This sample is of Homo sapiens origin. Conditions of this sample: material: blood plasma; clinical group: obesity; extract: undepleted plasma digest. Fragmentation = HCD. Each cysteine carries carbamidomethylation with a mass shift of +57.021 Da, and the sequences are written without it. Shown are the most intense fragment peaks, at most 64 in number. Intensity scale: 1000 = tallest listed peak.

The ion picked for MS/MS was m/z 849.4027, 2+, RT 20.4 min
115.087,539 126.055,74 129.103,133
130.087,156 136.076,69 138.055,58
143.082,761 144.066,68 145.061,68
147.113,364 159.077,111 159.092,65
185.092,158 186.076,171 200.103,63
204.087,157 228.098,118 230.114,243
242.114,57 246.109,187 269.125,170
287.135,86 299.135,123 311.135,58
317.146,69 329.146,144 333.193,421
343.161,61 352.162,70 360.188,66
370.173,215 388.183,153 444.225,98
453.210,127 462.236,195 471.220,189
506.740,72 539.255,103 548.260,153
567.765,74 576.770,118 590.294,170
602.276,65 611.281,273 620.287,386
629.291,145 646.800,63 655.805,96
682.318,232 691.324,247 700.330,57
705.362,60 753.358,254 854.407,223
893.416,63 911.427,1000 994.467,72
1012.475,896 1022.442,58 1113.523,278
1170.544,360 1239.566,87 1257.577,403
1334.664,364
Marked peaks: y7 (911.427), y8 (1012.475), a1 (143.082), y2 (333.193), y11 (1257.577), y11-H2O++ (620.287), y1 (147.113), y10 (1170.544), y9 (1113.523), y5 (753.358), y13-H2O++ (691.324), AAS internal (230.114), y6 (854.407), y3 (462.236), SGT internal (246.109), y4 (590.294), y1-NH3 (130.087), y9-H2O++ (548.260), y11++ (629.291), y1-H2O (129.103), y10-H2O++ (576.770), SGT-H2O internal (228.098), AS internal (159.077), y3-H2O (444.225), y12-H2O++ (655.805), y11-H2O (1239.566), AASG internal (287.135), y8-H2O (994.467), y8++ (506.740), immonium Y (136.076), ASGT internal (317.146), SG internal (145.061), immonium W (159.092), y7-H2O (893.416), y13++ (700.330)
Plausible peptides:
1. (ac)-QKAASGTTGTYQEWK, probability 85%
Modified residues: acetylation on the N-terminus
Precursor neutral mass: 1696.791 Da
Stretches of unproven order: Q1-K2